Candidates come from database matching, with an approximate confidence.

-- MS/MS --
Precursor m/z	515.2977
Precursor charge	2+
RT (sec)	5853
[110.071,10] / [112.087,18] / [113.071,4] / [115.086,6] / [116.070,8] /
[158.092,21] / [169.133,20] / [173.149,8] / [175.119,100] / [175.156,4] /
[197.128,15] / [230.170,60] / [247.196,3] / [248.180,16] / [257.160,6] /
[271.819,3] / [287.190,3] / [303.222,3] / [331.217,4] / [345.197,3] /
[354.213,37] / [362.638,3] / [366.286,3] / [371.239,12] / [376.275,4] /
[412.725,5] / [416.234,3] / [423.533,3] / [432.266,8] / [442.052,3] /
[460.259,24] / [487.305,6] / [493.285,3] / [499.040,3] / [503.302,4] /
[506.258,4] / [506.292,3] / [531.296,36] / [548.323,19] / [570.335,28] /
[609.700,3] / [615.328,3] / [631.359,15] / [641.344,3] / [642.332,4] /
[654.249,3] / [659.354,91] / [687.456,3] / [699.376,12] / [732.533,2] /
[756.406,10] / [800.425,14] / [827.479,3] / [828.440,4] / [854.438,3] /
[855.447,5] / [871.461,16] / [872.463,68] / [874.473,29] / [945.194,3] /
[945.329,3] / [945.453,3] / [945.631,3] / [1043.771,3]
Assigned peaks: 112.087 [R-NH3 immonium], 158.092 [y1-NH3+], 169.133 [internal-PV-CO], 175.119 [y1+], 197.128 [internal-PV], 230.170 [intact tag], 257.160 [y2-NH3+], 303.222 [a1+], 331.217 [b1+], 354.213 [y3-NH3+], 371.239 [y3+], 432.266 [a2+], 460.259 [b2+], 503.302 [a3+], 506.292 [prec-H2O++], 531.296 [b3+], 570.335 [y5+], 631.359 [a4+], 641.344 [b4-H2O+], 642.332 [b4-NH3+], 659.354 [b4+], 699.376 [y6+], 756.406 [b5+]
Top candidate: (tmt)-TEAQPVR
Match confidence: high, 99%
PTMs: a TMT 6/10/11-plex tag on the N-terminus; Formula: C41[13C]4H77N12[15N]O14; Theoretical neutral mass: 1028.5817 Da; Precursor mass error: -0.9 ppm; Bond coverage: 6 of 6; Source protein: TIR domain-containing protein (CHLRE_01g033000v5, A0A2K3E6V3); Organism: Chlamydomonas reinhardtii; Measured neutral mass: 1028.581 Da

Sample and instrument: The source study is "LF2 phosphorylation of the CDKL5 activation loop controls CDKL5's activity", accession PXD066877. The sample material stems from Chlamydomonas reinhardtii. Experimental condition: method: TMT 6-plex, Q Exactive Plus. The digesting enzyme was trypsin. These are HCD spectra.